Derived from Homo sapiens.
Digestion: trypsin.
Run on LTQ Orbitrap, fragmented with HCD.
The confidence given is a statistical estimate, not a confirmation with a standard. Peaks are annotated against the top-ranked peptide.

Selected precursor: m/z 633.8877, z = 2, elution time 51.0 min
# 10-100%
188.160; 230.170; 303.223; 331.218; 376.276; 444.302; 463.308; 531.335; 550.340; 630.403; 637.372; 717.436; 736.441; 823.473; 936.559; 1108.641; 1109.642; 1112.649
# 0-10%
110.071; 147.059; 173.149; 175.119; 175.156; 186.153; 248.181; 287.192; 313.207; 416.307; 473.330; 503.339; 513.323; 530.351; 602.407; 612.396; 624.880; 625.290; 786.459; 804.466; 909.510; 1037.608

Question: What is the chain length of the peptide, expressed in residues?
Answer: 8 residues.

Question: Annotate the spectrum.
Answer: y1 (376.276), y2 (463.308), y3 (550.340), y4 (637.372), y5 (736.441), y6 (823.473), y7 (936.559), b1 (331.218), b2 (444.302), b3 (531.335), b4 (630.403), b5 (717.436), b6 (804.466), b3-H2O (513.323), b4-H2O (612.396), b6-H2O (786.459), a1 (303.223), a2 (416.307), a3 (503.339), a4 (602.407), parent-H2O++ (624.880), whole tag (230.170)

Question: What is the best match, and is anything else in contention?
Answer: {"[TMT6plex]-TISVSSSK[TMT6plex]": 0.99}

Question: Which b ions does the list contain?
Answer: b1, b2, b3, b4, b5 and b6.

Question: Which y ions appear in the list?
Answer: y1, y2, y3, y4, y5, y6 and y7.

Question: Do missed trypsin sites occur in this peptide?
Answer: No missed sites.